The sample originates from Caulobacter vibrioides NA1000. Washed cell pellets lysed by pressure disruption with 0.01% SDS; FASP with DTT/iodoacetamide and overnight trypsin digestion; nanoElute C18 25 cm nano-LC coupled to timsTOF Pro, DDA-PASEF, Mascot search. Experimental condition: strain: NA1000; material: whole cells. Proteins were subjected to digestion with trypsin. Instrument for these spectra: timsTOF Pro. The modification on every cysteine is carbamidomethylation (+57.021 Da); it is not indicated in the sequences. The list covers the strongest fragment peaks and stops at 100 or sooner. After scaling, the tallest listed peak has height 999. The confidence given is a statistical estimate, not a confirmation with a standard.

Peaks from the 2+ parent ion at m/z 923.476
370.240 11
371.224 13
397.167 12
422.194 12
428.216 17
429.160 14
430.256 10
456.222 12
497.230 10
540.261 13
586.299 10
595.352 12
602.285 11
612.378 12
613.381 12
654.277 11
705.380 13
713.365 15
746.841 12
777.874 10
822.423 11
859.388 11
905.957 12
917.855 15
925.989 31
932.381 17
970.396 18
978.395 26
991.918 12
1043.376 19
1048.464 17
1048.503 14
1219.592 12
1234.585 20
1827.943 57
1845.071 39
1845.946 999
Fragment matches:
* 1845.95 = prec
* 1234.59 = y(11)
* 1048.50 = y(10)
* 371.22 = b(3)
* 595.35 = b(5)-NH3
* 612.38 = b(5)
* 586.30 = y(6)-NH3
Putative IDs:
1. LKEQLWSQETNATAAR (prob. 60%)
Neutral mass: 1844.937 Da